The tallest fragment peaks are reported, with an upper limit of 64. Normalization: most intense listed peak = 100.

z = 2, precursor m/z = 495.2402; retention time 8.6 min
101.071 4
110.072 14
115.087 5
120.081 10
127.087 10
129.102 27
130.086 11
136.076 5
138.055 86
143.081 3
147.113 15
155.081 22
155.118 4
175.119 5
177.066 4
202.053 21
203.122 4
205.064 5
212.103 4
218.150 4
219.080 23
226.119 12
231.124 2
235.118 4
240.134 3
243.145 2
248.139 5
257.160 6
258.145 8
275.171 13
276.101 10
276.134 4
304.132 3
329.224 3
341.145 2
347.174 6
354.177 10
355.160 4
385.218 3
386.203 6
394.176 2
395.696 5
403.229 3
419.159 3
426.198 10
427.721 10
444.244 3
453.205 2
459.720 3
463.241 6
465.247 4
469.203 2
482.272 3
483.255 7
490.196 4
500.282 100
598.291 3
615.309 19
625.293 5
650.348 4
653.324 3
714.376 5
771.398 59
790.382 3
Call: AM[+15.9949]GVDPQQK
Certainty: near certain, 99%
Also possible: none found
Elemental formula: C40H68N12O15S
Theoretical neutral mass: 988.4648 Da
Explained intensity: 63%
Cleavages seen: 8 of 8
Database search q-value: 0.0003
Source protein: Myozenin-1 (MYOZ1, Q9NP98)
Precursor neutral mass: 988.466 Da
Order taken from the database: none
What each peak is: [(500.282, "y4"), (771.398, "y7"), (129.102, "y1-H2O"), (219.080, "b2"), (155.081, "b2-CH4SO"), (615.309, "y5"), (147.113, "y1"), (275.171, "y2"), (226.119, "internal PQ"), (130.086, "y1-NH3"), (354.177, "internal PQQ"), (276.101, "b3"), (426.198, "b5-CH4SO"), (427.721, "y8-CH4SO++"), (258.145, "y2-NH3"), (483.255, "y4-NH3"), (257.160, "y2-H2O"), (463.241, "precursor-CH4SO++"), (386.203, "y7++"), (714.376, "y6"), (205.064, "internal M[+15.9949]G"), (101.071, "immonium Q"), (212.103, "b3-CH4SO"), (490.196, "b5"), (459.720, "y8++"), (419.159, "internal M[+15.9949]GVD"), (304.132, "internal M[+15.9949]GV"), (403.229, "y3"), (385.218, "y3-H2O"), (482.272, "y4-H2O"), (469.203, "internal DPQQ"), (341.145, "internal DPQ")]

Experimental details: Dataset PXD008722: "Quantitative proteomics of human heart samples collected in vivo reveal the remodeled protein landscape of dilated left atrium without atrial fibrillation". Species of origin: Homo sapiens. Sample details: material: right atrium biopsy; clinical group: mitral valve regurgitation; fraction: 1. Proteins were subjected to digestion with trypsin. Note that the data were acquired on Q Exactive with HCD fragmentation.